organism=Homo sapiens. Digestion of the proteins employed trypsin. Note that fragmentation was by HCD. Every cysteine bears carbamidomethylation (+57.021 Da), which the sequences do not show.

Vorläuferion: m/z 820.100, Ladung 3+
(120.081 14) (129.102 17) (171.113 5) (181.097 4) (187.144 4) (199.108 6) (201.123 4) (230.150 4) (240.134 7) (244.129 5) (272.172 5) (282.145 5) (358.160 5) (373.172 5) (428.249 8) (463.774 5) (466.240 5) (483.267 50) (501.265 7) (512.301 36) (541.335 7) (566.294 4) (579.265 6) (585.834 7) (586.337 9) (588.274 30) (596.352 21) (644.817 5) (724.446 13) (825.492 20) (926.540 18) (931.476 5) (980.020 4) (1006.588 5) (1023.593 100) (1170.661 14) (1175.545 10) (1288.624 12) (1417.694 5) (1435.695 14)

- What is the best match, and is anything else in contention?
  KDEKTDTLEDLFPTTKIPNPR, probability 0.99

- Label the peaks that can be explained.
  1023.59: y9
483.27: y4
512.30: y9++
588.27: b10++
596.35: y5
825.49: y7
926.54: y8
1435.70: b12
1170.66: y10
120.08: Imm-F
724.45: y6
1288.62: b11
1175.55: b10
586.34: y10++ iso1
428.25: internal PTTK
541.34: internal PTTKI
585.83: y10++
501.27: b4
579.27: b10-H2O++
199.11: internal PT
358.16: internal LED
373.17: b3
466.24: b8++
171.11: internal PT-CO
272.17: y2
644.82: b11++
931.48: b8
1417.69: b12-H2O
463.77: y8++
244.13: b2
181.10: internal PT-H2O
230.15: internal KT